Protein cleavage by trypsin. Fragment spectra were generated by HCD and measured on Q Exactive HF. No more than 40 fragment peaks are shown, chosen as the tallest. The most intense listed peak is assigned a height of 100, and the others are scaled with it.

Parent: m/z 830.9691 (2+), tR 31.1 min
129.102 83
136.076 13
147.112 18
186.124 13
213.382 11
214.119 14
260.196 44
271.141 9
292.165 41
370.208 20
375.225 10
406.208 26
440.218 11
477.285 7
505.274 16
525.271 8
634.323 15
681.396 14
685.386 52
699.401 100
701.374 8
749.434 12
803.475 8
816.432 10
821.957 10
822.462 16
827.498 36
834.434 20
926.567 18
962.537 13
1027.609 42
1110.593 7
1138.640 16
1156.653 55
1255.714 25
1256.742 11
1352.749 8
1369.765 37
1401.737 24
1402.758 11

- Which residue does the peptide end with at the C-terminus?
  K, lysine.

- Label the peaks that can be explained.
  129.102,y(1)-H2O
136.076,imm(Y)
147.112,y(1)
186.124,internal-NV-CO
214.119,internal-NV
260.196,y(2)
292.165,b(2)
375.225,y(3)
406.208,b(3)
477.285,a(4)
505.274,b(4)
634.323,b(5)
681.396,y(7)-H2O
685.386,y(13)++
699.401,y(7)
701.374,b(13)++
749.434,y(14)++
816.432,b(7)-H2O
821.957,p-H2O++
822.462,p-NH3++
827.498,y(8)
834.434,b(7)
926.567,y(9)
962.537,b(8)
1027.609,y(10)
1138.640,y(11)-H2O
1156.653,y(11)
1255.714,y(12)
1352.749,y(13)-NH3
1369.765,y(13)
1401.737,b(13)

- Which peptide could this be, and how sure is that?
  YKNVETVKPGGLDLK, probability 99%